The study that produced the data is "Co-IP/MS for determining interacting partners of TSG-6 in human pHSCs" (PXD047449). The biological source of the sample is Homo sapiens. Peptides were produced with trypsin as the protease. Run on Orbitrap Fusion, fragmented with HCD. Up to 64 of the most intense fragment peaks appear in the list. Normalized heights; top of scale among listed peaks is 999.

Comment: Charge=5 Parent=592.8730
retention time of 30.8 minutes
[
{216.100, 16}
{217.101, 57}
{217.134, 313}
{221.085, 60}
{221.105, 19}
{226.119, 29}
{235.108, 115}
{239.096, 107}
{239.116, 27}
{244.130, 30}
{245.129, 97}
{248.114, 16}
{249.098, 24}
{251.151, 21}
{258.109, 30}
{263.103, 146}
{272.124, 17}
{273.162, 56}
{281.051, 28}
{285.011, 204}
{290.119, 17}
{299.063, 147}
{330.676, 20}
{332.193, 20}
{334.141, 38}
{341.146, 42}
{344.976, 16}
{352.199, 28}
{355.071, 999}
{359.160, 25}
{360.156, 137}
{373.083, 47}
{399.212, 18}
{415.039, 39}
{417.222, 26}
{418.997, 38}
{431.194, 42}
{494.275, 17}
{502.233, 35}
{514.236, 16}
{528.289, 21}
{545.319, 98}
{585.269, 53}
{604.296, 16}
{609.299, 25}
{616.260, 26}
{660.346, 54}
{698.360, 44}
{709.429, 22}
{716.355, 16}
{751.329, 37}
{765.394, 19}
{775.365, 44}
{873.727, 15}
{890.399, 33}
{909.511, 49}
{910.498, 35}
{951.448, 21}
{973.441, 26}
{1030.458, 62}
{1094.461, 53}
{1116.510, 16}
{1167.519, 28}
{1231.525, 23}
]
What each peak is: 332.19 y3 +GQK; 545.32 y5 +GR; 273.16 y5^2+; 660.35 y6 +D; 330.68 y6^2+; 775.37 y7 +D; 890.40 y8 +D; 1094.46 y10 +GM[Oxidation]; 1231.53 y11 +H; 616.26 y11^2+; 751.33 y14^2+ +AAQ; 528.29 y5-NH3; 973.44 y9-CH4SO; 1030.46 y10-CH4SO; 1167.52 y11-CH4SO
Possible peptides:
1. VPFDAATLHTSTAM[Oxidation]AAQHGM[Oxidation]DDDGRGQK	good, 90%
Mods: oxidation on M14 and oxidation on M20 | Calculated monoisotopic mass: 2959.3189 Da | Precursor mass error: +3.3 ppm | Bond coverage: 8 of 27 | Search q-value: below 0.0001 | Protein match: Gelsolin (GSN, Q3SX14) | Position in protein: 369-396 | Species: Bos taurus | Measured neutral mass: 2959.329 Da | Residues whose order the peaks leave open: V1-M14, A15-Q17, G19-M20, G24-R25, G26-K28